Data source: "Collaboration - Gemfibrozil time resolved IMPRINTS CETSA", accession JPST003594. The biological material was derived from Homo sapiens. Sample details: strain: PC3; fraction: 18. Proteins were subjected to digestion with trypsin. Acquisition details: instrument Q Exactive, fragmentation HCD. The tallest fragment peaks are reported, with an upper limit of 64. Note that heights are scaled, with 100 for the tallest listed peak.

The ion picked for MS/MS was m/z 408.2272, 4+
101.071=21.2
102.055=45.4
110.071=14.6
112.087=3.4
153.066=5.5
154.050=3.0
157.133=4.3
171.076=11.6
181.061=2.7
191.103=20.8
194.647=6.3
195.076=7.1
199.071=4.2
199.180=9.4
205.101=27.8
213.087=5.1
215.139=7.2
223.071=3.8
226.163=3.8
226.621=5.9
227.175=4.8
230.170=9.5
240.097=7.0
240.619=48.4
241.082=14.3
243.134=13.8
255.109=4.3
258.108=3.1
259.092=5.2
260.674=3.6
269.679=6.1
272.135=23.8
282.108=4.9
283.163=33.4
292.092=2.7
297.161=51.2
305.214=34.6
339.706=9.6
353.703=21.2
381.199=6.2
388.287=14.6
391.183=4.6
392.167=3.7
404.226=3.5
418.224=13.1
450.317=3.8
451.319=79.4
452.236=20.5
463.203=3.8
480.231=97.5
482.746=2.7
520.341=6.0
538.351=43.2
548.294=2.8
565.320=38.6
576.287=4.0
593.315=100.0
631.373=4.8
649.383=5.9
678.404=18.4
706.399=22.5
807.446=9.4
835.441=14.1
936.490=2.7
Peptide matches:
1. RDHALLEEQSK(tmtpro) [99%]
Mods: a TMTpro tag on K11; Precursor error: -0.6 ppm; Intensity explained: 83%; Bond coverage: 9 of 10; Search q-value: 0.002; Protein: Alpha-actinin-4 (ACTN4, O43707); Residues: 633-643; Stretches of unproven order: R1-D2
Peak assignments: Q immonium = 101.071 | E immonium = 102.055 | H immonium = 110.071 | R-NH3 immonium = 112.087 | internal LL-CO = 199.180 | b3 2+ = 205.101 | internal LE-CO = 215.139 | y1 2+ = 226.163 | internal LL = 227.175 | internal EQ-H2O = 240.097 | b4 2+ = 240.619 | internal EE-H2O = 241.082 | internal LE = 243.134 | b2-NH3 = 255.109 | internal EQ = 258.108 | internal EE = 259.092 | y2-H2O 2+ = 260.674 | y2 2+ = 269.679 | b2 = 272.135 | b5 2+ = 297.161 | cleaved tag = 305.214 | b6 2+ = 353.703 | a3 = 381.199 | b3-H2O = 391.183 | b3-NH3 = 392.167 | b7 2+ = 418.224 | y1 = 451.319 | a4 = 452.236 | b4-NH3 = 463.203 | b4 = 480.231 | b8 2+ = 482.746 | y2-H2O = 520.341 | y2 = 538.351 | a5 = 565.320 | b5-NH3 = 576.287 | b5 = 593.315 | y3-NH3 = 649.383 | a6 = 678.404 | b6 = 706.399 | a7 = 807.446 | b7 = 835.441